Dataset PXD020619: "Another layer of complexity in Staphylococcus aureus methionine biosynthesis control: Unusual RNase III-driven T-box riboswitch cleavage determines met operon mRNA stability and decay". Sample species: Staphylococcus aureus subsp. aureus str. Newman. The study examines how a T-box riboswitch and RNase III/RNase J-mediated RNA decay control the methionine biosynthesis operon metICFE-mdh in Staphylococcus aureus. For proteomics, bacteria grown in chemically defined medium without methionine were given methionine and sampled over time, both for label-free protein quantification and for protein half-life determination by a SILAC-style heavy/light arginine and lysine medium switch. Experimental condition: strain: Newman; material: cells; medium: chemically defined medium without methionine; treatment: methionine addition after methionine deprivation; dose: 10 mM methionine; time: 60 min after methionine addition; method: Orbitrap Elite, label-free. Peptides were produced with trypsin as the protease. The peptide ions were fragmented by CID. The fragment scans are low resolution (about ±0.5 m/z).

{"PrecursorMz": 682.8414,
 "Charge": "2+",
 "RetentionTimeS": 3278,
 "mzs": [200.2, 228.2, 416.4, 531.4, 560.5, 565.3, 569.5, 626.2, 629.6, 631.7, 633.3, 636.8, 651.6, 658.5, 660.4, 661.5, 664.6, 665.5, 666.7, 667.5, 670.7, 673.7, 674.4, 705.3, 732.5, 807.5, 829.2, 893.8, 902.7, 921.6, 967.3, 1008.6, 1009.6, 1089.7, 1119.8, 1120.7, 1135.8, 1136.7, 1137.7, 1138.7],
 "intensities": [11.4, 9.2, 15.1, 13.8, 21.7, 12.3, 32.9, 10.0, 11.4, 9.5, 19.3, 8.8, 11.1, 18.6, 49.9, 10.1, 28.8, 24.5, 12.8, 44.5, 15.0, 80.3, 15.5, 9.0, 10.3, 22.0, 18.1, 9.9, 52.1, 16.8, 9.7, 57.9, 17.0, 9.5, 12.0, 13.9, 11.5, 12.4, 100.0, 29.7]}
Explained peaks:
y3+: 416.4
y4+: 531.4
y5+: 660.4
y6+: 807.5
y7+: 921.6
y8+: 1008.6
y9+: 1137.7
y9++: 569.5
y10++: 626.2
b2+: 228.2
b6+: 705.3
y9-H2O++: 560.5
a2+: 200.2
prec-H2O++: 673.7
y5+ M+1: 661.5
y8+ M+1: 1009.6
y9+ M+1: 1138.7
ID: [+57.0215]-GIESNFEDLKR
Certainty: more likely than not, 75%
Neutral mass: 1363.668 Da